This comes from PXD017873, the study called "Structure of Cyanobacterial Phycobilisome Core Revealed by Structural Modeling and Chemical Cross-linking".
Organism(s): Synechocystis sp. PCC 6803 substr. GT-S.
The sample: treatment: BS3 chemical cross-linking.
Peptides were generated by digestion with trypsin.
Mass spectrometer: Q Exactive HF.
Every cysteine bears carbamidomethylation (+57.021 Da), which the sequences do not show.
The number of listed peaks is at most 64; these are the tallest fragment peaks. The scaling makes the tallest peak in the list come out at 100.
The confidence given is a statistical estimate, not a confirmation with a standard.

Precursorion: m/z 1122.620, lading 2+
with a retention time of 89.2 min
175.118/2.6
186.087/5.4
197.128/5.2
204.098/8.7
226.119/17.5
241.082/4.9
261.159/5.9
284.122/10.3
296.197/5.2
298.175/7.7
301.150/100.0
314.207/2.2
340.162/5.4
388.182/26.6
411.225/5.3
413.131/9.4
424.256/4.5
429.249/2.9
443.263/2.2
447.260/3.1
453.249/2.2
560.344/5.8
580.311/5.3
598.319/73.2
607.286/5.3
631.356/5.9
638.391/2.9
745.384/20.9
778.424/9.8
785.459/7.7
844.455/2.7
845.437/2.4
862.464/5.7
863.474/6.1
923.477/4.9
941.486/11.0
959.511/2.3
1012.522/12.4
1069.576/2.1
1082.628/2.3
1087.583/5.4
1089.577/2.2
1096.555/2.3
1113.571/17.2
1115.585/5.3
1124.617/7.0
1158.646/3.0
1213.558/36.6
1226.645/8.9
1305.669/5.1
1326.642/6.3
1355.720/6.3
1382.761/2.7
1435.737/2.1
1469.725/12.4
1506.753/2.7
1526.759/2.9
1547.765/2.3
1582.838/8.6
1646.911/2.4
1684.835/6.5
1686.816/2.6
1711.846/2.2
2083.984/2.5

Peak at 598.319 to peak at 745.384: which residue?
Gap of 147.065 observed, consistent with residue mass 147.068 for phenylalanine (F).

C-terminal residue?
That is glycine (G).

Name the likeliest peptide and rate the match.
FVSLISSQPVVQTLFPLSPQG
Confidence: almost certain, 99%

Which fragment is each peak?
204.098: y2
301.150: y3
388.182: y4
598.319: y6
745.384: y7
1087.583: y10
1382.761: y13
447.260: b4
560.344: b5
862.464: b8
959.511: b9
1646.911: b15
186.087: y2-H2O
284.122: y3-NH3
580.311: y6-H2O
1069.576: y10-H2O
429.249: b4-H2O
844.455: b8-H2O
845.437: b8-NH3
197.128: PV internal
226.119: QP internal
261.159: LF internal
296.197: PVV internal
298.175: PLS internal
314.207: SLI internal
424.256: QPVV internal
638.391: PVVQTL internal
863.474: b8 M+1

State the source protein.
ATP synthase gamma chain (atpG, P17253), residues 177 to 197.